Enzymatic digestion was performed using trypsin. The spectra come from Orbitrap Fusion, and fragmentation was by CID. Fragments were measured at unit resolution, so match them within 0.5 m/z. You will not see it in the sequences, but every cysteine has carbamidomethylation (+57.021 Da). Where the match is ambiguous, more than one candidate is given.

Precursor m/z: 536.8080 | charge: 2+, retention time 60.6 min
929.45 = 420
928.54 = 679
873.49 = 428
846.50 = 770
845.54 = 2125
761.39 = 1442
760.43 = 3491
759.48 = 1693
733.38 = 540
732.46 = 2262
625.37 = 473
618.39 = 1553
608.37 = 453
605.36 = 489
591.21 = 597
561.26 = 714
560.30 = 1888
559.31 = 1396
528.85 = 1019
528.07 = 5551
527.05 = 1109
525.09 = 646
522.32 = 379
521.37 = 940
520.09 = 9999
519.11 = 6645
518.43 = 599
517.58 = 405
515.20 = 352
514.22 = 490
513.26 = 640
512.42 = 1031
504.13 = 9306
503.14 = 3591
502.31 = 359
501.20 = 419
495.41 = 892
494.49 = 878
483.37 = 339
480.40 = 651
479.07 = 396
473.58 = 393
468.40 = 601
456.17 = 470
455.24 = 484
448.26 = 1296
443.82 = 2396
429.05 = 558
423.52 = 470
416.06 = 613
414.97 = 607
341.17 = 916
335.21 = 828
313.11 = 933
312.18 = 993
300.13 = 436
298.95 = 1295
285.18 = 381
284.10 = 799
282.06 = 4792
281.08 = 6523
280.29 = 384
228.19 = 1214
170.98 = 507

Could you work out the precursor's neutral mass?
The calculation (m/z − 1.00728) × 2 returns 1071.601 Da.

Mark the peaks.
- 335.21: y2
- 448.26: y3
- 281.08: y4 2+
- 618.39: y5
- 732.46: y6
- 845.54: y7
- 480.40: y8 2+
- 228.19: b2
- 341.17: b3
- 455.24: b4
- 512.42: b5
- 625.37: b6
- 495.41: b5-NH3
- 608.37: b6-NH3
- 528.07: precursor-H2O 2+
- 733.38: y6 isotope
- 846.50: y7 isotope

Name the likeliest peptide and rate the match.
LNLNGLLCR
Conf.: 99%

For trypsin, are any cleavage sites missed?
No.

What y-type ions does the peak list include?
y2, y3, y4, y5, y6, y7 and y8.